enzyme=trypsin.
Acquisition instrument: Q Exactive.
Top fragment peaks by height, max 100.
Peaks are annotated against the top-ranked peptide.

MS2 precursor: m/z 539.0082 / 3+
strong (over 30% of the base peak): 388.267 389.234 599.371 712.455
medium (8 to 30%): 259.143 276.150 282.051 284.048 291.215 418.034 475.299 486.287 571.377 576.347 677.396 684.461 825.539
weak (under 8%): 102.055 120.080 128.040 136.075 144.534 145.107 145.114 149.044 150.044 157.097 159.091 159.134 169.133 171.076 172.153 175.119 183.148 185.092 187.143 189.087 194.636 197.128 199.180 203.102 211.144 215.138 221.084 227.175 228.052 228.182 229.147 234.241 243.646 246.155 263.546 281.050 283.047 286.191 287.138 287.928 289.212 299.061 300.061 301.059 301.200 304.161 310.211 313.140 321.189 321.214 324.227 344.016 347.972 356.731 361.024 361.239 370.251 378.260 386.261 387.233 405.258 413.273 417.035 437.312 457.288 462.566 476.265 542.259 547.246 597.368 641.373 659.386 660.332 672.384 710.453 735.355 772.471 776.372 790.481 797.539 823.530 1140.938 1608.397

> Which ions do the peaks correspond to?
y1+ +K(itraq4)	291.215
y2+ +P	388.267
y2++	194.636
y3+ +S	475.299
y4+ +T	576.347
y5+ +T	677.396
y6+ +L	790.481
b1+ +(itraq4)-M	276.150
b2+ +I	389.234
b3+ +P	486.287
b4+ +L	599.371
b5+ +I	712.455
b6+ +L	825.539
y3-H2O+	457.288
y3-H2O++	229.147
y5-H2O+	659.386
y6-H2O+	772.471
y6-NH3++	387.233
a2+	361.239
a4+	571.377
a5+	684.461
a6+	797.539
int. SP-CO	157.097
int. TS-H2O	171.076
int. IP-CO	183.148
int. SP	185.092
int. LT-CO	187.143
int. TS	189.087
int. LT-H2O	197.128
int. LI-CO	199.180
int. TT	203.102
int. IP	211.144
int. LT	215.138
int. LI	227.175
int. IPL	324.227
int. IPLI	437.312

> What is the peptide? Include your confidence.
(itraq4)-MIPLILLTTSPK(itraq4)
Confidence: 99%